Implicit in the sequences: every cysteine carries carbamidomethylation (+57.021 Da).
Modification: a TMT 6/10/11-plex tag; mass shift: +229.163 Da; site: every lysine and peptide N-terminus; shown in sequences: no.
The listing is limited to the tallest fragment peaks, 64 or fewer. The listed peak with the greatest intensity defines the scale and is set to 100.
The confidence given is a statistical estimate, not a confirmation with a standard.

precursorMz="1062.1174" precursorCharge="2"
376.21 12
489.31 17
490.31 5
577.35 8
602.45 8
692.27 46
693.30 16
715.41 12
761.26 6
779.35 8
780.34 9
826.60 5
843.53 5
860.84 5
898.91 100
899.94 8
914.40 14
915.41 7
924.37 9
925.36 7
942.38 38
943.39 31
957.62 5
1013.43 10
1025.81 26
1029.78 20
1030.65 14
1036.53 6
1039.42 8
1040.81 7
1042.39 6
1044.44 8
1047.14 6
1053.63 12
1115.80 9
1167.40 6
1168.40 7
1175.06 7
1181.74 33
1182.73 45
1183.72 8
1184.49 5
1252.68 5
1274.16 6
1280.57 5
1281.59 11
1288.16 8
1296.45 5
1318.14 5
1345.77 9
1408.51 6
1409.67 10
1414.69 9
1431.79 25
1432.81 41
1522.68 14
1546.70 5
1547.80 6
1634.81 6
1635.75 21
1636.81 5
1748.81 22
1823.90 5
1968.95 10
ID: AFEDSYPQLQLIIK
Certainty: 99%
Not ruled out: -
Modifications: only the fixed ones
Molecular formula: C94[13C]8H161N19[15N]2O27
Mass error: +5.8 ppm
Intensity explained: 37%
Bond coverage: 11 of 13
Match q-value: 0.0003
Source protein: VPS35 endosomal protein-sorting factor-like (VPS35L, Q7Z3J2)
Protein positions: 538-551
Organism: Homo sapiens
Measured neutral mass: 2122.220 Da
Stretches of unproven order: A1-E3
Fragment ions: y1 = 376.21, y2 = 489.31, y2+i = 490.31, b3 = 577.35, y3 = 602.45, b4 = 692.27, b4+i = 693.30, y4 = 715.41, b5-18 = 761.26, b5 = 779.35, y5-17 = 826.60, y5 = 843.53, a6 = 914.40, b6-18 = 924.37, b6 = 942.38, b7 = 1039.42, b8 = 1167.40, y8 = 1181.74, a9 = 1252.68, b9 = 1280.57, b10 = 1408.51, y10 = 1431.79, y11 = 1546.70, y11+i = 1547.80, b12 = 1634.81

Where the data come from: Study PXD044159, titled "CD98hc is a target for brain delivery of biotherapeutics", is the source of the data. Biological source: Homo sapiens. The digestion used trypsin. Peptides were fragmented with CID and the spectra were recorded on Orbitrap Fusion. Fragment m/z values are accurate only to about 0.5.